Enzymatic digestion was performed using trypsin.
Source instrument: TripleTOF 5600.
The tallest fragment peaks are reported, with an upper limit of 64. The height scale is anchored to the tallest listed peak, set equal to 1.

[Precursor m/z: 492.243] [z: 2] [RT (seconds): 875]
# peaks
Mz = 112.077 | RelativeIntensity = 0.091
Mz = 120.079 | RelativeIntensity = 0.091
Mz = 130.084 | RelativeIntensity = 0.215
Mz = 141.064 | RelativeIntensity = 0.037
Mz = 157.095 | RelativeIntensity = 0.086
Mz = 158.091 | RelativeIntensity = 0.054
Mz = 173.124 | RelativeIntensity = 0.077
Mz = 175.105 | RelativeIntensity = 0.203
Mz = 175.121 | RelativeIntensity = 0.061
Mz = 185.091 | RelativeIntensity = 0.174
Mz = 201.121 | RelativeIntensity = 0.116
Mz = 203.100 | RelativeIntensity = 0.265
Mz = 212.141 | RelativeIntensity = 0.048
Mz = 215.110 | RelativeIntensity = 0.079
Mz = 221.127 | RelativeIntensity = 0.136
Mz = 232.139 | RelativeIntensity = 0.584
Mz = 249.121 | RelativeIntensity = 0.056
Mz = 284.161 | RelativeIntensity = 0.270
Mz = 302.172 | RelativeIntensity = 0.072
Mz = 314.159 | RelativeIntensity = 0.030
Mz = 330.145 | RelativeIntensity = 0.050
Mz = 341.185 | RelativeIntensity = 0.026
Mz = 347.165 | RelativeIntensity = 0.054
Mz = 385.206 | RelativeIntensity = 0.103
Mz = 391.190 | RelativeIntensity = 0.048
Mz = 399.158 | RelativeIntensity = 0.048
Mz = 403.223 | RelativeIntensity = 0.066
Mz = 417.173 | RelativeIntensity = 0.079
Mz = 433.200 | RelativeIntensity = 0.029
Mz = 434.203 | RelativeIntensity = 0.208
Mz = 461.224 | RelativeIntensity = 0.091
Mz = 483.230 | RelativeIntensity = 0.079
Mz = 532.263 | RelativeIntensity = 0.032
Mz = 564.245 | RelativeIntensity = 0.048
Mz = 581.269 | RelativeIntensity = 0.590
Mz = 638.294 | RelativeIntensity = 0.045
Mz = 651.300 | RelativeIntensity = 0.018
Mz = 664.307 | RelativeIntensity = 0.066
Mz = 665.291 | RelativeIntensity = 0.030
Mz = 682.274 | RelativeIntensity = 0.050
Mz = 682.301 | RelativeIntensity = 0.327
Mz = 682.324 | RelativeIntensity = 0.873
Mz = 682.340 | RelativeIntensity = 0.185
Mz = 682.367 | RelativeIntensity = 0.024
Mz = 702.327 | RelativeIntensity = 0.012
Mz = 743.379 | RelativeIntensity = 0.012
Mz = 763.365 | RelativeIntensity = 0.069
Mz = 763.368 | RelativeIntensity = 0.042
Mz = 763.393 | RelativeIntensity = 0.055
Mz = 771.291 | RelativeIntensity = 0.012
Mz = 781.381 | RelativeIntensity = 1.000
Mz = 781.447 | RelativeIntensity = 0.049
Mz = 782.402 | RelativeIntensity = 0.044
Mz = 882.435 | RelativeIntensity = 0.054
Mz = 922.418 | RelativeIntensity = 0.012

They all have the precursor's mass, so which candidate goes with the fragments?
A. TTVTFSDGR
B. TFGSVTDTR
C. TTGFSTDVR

Option: A; peptide: TTVTFSDGR.

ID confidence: near certain, 99%
What each peak is: F immonium at 120.08 | y1-NH3 at 158.09 | a2 at 175.11 | y1 at 175.12 | b2-H2O at 185.09 | b2 at 203.10 | y2-NH3 at 215.11 | y2 at 232.14 | b3-H2O at 284.16 | b3 at 302.17 | y3-NH3 at 330.15 | y3 at 347.17 | b4-H2O at 385.21 | y7^2+ at 391.19 | b4 at 403.22 | y4-NH3 at 417.17 | y8-NH3^2+ at 433.20 | y4 at 434.20 | precursor-H2O^2+ at 483.23 | y5-NH3 at 564.25 | y5 at 581.27 | y6-H2O at 664.31 | y6-NH3 at 665.29 | y6 at 682.32 | y7-H2O at 763.37 | y7 at 781.38 | y8 at 882.44